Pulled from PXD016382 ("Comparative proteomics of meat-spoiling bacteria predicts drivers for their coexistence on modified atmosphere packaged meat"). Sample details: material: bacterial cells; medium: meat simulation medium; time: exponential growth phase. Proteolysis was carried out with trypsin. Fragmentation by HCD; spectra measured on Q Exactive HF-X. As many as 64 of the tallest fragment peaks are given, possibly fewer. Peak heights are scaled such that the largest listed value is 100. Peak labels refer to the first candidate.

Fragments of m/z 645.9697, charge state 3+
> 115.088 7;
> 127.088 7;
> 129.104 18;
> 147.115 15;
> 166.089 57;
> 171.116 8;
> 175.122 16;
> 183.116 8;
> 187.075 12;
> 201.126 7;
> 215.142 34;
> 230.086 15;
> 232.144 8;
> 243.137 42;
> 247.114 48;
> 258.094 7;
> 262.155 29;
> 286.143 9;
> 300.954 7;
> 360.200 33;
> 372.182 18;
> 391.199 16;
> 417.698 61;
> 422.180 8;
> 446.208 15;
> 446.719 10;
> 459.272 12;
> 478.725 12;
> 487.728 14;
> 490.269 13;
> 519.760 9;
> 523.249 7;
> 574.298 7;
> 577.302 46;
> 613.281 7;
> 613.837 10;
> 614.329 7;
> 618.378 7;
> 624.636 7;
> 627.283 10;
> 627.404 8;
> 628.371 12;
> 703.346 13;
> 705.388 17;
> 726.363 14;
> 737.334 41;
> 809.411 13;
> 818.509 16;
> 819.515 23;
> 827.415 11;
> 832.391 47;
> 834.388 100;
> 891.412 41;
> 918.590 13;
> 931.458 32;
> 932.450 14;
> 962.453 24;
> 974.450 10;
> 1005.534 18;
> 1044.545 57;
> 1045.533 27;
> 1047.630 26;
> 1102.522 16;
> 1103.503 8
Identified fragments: 175.122 y1; 262.155 y2; 391.199 y3; 490.269 y4; 577.302 y5; 737.334 y6; 834.388 y7; 417.698 y7++; 891.412 y8; 446.208 y8++; 962.453 y9; 171.116 b2; 286.143 b3; 726.363 b7; 827.415 b8; 974.450 b9; 487.728 b9++; 523.249 b10++; 1102.522 b11; 809.411 b8-H2O; 478.725 b9-H2O++; 624.636 prec-CH4SO+++
Candidates, best first:
  IGDGHFVTM[+15.9949]AGPC[+57.0215]SVESR [99%]
Explained intensity: 41% | Residues whose order the peaks leave open: I1-G2, G4-V7